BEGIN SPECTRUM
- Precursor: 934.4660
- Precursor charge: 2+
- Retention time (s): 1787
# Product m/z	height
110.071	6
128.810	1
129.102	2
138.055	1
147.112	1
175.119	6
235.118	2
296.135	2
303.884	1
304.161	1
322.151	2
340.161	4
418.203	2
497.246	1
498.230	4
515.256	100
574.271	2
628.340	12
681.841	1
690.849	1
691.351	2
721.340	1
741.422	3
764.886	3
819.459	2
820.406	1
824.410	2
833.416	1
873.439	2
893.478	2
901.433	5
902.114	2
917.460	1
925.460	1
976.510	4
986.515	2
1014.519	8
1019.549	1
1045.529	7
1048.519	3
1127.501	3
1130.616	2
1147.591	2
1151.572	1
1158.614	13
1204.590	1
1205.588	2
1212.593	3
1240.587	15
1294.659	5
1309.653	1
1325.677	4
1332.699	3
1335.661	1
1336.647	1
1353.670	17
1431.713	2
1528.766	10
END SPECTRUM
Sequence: TTHPHFVRC[+47.9847]IIPNER (prob. 90%)
Modified residues: trioxidation on C9; Calculated mass: 1866.9159 Da; Precursor mass error: +0.8 ppm; Intensity explained: 77%; Bond coverage: 13 of 14; Protein: Myosin-6 (MYH6, P13533); Precursor neutral mass: 1866.917 Da; Order not shown by the fragments: none
Annotated peaks:
175.119 y1
304.161 y2
418.203 y3
515.256 y4
628.340 y5
741.422 y6
1048.519 y8
1147.591 y9
1294.659 y10
1431.713 y11
1528.766 y12
764.886 y12++
833.416 y13++
340.161 b3
574.271 b5
721.340 b6
820.406 b7
976.510 b8
1127.501 b9
1240.587 b10
1353.670 b11
497.246 y4-H2O
498.230 y4-NH3
824.410 y13-H2O++
322.151 b3-H2O
1335.661 b11-H2O
1336.647 b11-NH3
1212.593 a10
1325.677 a11
925.460 parent-H2O++
235.118 HP internal
110.071 imm H

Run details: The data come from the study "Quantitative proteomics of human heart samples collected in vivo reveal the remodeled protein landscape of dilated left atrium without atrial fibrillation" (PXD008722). The biological material was derived from Homo sapiens. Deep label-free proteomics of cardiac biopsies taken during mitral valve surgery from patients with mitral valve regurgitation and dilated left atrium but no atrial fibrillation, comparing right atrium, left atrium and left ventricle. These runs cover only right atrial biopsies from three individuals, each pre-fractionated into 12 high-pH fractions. Sample conditions: material: right atrium biopsy; clinical group: mitral valve regurgitation; fraction: 10. The protease used was trypsin. Instrument: Q Exactive (fragmentation by HCD).